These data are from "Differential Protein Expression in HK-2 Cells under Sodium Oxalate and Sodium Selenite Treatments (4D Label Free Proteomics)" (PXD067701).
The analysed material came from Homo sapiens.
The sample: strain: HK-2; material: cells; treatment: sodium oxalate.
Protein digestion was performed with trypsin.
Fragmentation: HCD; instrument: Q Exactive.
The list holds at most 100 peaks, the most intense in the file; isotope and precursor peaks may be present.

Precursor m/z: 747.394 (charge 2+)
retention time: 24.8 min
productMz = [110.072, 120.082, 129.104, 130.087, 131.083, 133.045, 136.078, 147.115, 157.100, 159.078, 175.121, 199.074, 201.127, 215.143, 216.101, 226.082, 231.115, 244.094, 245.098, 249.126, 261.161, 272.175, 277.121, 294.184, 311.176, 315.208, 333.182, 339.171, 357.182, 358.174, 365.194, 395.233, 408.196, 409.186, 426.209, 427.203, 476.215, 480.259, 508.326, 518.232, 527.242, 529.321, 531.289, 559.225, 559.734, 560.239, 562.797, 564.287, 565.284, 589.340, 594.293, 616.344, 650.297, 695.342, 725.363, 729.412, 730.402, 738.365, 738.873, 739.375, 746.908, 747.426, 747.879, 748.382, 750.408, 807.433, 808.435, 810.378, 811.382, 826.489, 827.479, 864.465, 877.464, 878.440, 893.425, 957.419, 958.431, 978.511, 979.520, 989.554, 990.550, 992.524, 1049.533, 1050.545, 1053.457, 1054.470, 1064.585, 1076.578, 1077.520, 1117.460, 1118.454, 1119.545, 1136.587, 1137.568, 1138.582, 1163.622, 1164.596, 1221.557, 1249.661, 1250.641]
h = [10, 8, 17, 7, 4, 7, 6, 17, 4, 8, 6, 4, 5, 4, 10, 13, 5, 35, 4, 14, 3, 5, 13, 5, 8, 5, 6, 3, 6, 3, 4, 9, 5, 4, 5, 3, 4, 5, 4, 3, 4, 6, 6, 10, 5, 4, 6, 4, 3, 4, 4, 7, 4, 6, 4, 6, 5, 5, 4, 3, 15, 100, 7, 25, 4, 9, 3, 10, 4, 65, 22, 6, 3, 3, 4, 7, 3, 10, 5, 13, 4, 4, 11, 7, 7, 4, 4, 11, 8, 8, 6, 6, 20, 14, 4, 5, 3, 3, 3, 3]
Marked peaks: [(175.121, "y1 +R"), (529.321, "y5"), (616.344, "y6 +S"), (826.489, "y8 +PI"), (989.554, "y9 +Y"), (1076.578, "y10 +S"), (1163.622, "y11 +S"), (1250.641, "y12 +S"), (157.100, "b2 +VG"), (878.440, "b9"), (650.297, "b7-H2O"), (129.104, "a2"), (395.233, "int PISP"), (136.078, "imm Y"), (990.550, "y9 13C")]
Best match: VGSSSSYPISPAVSR
P(correct): 0.99
Other possibilities: none in contention
Mods: none | Formula: C64H104N18O23 | Theoretical neutral mass: 1492.7522 Da | Backbone bonds with an ion: 9 of 14 | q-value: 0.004 | Organism: Homo sapiens | Order taken from the database: V1-G2, P8-I9, P11-S14